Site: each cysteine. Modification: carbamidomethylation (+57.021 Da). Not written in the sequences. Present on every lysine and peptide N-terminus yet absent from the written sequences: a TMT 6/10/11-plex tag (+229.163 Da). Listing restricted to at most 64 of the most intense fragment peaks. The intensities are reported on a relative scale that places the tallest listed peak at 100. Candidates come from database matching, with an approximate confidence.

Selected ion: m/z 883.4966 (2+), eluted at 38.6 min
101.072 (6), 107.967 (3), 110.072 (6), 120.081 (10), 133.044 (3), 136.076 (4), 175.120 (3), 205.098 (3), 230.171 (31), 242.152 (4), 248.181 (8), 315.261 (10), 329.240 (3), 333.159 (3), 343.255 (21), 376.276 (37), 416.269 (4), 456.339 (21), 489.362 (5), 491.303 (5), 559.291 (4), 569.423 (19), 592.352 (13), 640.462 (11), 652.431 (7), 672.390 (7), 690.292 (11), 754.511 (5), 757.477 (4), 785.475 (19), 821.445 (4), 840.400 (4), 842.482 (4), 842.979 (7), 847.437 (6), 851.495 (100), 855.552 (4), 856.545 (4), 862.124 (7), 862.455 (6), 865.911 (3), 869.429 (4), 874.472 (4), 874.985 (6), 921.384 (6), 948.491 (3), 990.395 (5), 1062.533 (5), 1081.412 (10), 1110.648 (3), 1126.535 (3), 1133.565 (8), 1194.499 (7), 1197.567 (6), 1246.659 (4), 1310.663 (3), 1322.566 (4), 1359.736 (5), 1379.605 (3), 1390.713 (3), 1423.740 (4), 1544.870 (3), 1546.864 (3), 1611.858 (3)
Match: ILIANTGM[Oxidation]DTDK
Posterior probability: 0.99
Mods: oxidation on M8; Formula: C70[13C]8H134N16[15N]2O25S; Monoisotopic mass: 1764.9697 Da; Matched intensity: 61%; Backbone bonds with an ion: 9 of 11; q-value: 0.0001; From protein: T-complex protein 1 subunit beta (Cct2, Q5XIM9); Location: 237-248; Species: Rattus norvegicus; Order not fixed by the main ion series: G7-D9
Labelled peaks: tag ion (230.17), a1 (315.26), b1 (343.26), y1 (376.28), b2 (456.34), y2 (491.30), b3 (569.42), y3 (592.35), b4 (640.46), b5 (754.51), y6-CH4SO (847.44), precursor-CH4SO++ (851.50), b6 (855.55), precursor-NH3++ (874.99), y7-CH4SO (948.49), y8-CH4SO (1062.53), y8 (1126.54), y9-CH4SO (1133.57), y9 (1197.57), y10-CH4SO (1246.66), y10 (1310.66), y11-CH4SO (1359.74), b11 (1390.71), y11 (1423.74)

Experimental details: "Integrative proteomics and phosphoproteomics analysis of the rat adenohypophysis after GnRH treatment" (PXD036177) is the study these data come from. The sample derives from Rattus norvegicus. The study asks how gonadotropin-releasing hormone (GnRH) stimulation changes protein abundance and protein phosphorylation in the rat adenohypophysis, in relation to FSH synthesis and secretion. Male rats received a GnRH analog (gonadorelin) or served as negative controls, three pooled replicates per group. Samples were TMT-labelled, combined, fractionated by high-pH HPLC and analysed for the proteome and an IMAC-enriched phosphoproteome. Sample details: material: adenohypophysis; multiplexed conditions: negative control and GnRH (gonadorelin) treated. The protease here was trypsin. MS instrument: Q Exactive HF | fragmentation: HCD.